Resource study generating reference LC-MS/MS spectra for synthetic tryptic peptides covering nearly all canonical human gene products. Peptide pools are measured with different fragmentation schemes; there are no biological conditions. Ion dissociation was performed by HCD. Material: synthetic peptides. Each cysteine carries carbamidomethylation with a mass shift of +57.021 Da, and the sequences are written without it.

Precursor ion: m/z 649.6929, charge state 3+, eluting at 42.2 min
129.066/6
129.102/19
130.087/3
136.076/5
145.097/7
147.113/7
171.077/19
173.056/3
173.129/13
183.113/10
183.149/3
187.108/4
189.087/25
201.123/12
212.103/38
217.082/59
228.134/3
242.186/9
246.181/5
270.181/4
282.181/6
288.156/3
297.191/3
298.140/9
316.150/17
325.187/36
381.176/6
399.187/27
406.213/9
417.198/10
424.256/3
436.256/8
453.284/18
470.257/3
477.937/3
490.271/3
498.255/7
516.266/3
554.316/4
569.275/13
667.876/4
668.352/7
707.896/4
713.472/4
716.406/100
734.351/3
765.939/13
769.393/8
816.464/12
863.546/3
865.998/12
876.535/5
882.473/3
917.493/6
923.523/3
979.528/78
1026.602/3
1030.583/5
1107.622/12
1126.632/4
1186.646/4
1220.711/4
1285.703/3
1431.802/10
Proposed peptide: TDVTVPNLKPLTVYCVK
Certainty: 0.99
PTMs: only the fixed ones
Formula: C88H147N21O26S
Monoisotopic mass: 1946.0547 Da
Matched intensity: 84%
Bonds covered: 14 of 16
Order taken from the database: T1-D2, T12-V13
Identified fragments:
y1-H2O: 129.102
y1-NH3: 130.087
immonium Y: 136.076
y1: 147.113
int(VT-CO): 173.129
int(VT-H2O): 183.113
a2: 189.087
int(VT): 201.123
int(PN): 212.103
b2: 217.082
int(NL): 228.134
int(LK): 242.186
y2: 246.181
a3: 288.156
b3-H2O: 298.140
b3: 316.150
int(PNL): 325.187
b4-H2O: 399.187
y3: 406.213
b4: 417.198
int(VPNL): 424.256
int(PNLK): 453.284
y8 2+: 490.271
b5-H2O: 498.255
b5: 516.266
y9 2+: 554.316
y4: 569.275
y11 2+: 667.876
y12-NH3 2+: 707.896
y12 2+: 716.406
int(PLTVYC): 734.351
y13 2+: 765.939
y6: 769.393
y14 2+: 816.464
y15 2+: 865.998
y7: 882.473
y8: 979.528
y9: 1107.622
y10: 1220.711
y12: 1431.802